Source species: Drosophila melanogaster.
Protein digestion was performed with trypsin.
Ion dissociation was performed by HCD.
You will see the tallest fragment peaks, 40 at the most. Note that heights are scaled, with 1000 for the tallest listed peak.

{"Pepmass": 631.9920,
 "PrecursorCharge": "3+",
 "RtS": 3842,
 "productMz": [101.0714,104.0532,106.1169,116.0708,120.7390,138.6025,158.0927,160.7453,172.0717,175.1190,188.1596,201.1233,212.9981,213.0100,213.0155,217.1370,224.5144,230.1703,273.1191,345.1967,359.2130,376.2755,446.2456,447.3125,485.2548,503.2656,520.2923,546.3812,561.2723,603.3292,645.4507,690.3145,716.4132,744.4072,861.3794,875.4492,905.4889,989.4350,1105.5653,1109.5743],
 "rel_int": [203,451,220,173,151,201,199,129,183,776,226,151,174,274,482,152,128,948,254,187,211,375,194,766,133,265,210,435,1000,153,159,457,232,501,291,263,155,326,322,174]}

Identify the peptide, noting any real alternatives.
(+229.16)-DTDENGQMEVVAK(+229.16)
Conf.: 0.99

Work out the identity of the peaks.
b3 561.2723 | tag ion 230.1703 | y2 447.3125 | b4 690.3145 | immonium M 104.0532 | y3 546.3812 | y1 376.2755 | b7 989.4350 | b6 861.3794 | immonium Q 101.0714 | b2 446.2456 | b1 345.1967 | y4 645.4507

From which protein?
Recombination repair protein 1 (Rrp1, P27864), residues 86 to 98.

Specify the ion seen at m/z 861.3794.
The annotation at m/z 861.3794 is b6, which stands for the first 6 residues (DTDENG), charge 1+.

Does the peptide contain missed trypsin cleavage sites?
Zero.

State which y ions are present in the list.
y1, y2, y3 and y4.